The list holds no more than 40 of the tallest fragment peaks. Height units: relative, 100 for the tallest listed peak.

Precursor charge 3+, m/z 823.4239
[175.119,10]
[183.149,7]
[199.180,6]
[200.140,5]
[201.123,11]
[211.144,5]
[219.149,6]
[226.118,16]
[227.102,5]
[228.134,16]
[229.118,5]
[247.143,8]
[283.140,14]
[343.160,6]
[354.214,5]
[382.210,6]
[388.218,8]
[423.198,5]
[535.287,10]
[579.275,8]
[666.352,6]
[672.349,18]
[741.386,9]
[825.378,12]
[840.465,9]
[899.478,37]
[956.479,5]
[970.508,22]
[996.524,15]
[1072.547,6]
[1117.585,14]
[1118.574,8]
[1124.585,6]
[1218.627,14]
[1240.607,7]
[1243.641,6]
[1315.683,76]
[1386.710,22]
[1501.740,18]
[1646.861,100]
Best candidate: GPQVSSALNLDAPTFAGGLHFSGPK (very high)
Modifications: none | Elemental formula: C111H170N30O34 | Calculated monoisotopic mass: 2467.2496 Da | Precursor error: +0.1 ppm | Explained intensity: 56% | Backbone bonds with an ion: 12 of 24 | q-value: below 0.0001
Identified fragments:
[175.119,10] = n/a
[183.149,7] = n/a
[199.180,6] = n/a
[200.140,5] = int(QV-CO)
[201.123,11] = int(LD-CO)
[211.144,5] = n/a
[219.149,6] = n/a
[226.118,16] = int(PQ)
[227.102,5] = n/a
[228.134,16] = int(QV)
[229.118,5] = int(LD)
[247.143,8] = n/a
[283.140,14] = b3
[343.160,6] = int(NLD)
[354.214,5] = a4
[382.210,6] = b4
[388.218,8] = y4
[423.198,5] = n/a
[535.287,10] = y5
[579.275,8] = n/a
[666.352,6] = n/a
[672.349,18] = y6
[741.386,9] = n/a
[825.378,12] = n/a
[840.465,9] = n/a
[899.478,37] = y9
[956.479,5] = n/a
[970.508,22] = y10
[996.524,15] = n/a
[1072.547,6] = n/a
[1117.585,14] = y11
[1118.574,8] = n/a
[1124.585,6] = n/a
[1218.627,14] = y12
[1240.607,7] = n/a
[1243.641,6] = n/a
[1315.683,76] = y13
[1386.710,22] = y14
[1501.740,18] = y15
[1646.861,100] = n/a

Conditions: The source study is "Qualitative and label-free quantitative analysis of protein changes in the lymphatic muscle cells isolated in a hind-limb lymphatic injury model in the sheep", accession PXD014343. The analysed material came from Ovis aries. Conditions of this sample: material: primary lymphatic muscle cells (cultured); medium: DMEM high glucose with 10% fetal bovine serum; pooling: cells pooled from three sheep by leg of origin. Proteins were subjected to digestion with trypsin. The measurements were made on Q Exactive.